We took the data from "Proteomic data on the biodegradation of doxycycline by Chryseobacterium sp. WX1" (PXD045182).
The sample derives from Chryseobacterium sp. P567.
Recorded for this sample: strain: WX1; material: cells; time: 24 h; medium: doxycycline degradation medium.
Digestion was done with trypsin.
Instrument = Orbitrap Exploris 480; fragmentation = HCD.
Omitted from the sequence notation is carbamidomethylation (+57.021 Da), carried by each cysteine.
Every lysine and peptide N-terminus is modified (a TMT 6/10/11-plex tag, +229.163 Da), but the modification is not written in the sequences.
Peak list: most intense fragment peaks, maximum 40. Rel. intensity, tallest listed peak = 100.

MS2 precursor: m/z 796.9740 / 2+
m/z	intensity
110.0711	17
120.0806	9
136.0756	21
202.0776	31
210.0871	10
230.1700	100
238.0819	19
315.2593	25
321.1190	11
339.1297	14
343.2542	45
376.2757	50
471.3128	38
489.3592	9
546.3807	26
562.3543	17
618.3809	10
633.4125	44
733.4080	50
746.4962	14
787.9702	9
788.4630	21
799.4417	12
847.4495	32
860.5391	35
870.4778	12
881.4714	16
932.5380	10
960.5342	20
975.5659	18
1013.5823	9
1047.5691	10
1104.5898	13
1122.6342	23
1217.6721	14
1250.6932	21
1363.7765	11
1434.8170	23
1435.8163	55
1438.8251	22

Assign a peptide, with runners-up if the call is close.
* LQFDNISGLK | 99%

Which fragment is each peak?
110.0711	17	none
120.0806	9	imm F
136.0756	21	none
202.0776	31	none
210.0871	10	none
230.1700	100	intact tag
238.0819	19	none
315.2593	25	a1
321.1190	11	none
339.1297	14	none
343.2542	45	b1
376.2757	50	y1
471.3128	38	b2
489.3592	9	y2
546.3807	26	y3
562.3543	17	none
618.3809	10	b3
633.4125	44	y4
733.4080	50	b4
746.4962	14	y5
787.9702	9	prec-H2O++
788.4630	21	prec-NH3++
799.4417	12	none
847.4495	32	b5
860.5391	35	y6
870.4778	12	none
881.4714	16	none
932.5380	10	a6
960.5342	20	b6
975.5659	18	y7
1013.5823	9	none
1047.5691	10	b7
1104.5898	13	b8
1122.6342	23	y8
1217.6721	14	b9
1250.6932	21	y9
1363.7765	11	none
1434.8170	23	none
1435.8163	55	none
1438.8251	22	none

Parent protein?
starch synthase (EU348_14985, A0A411DPX3, Chryseobacterium indologenes), residues 191 to 200.

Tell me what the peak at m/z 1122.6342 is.
Peak m/z 1122.6342 -> y8: the last 8 residues (FDNISGLK), charge 1+.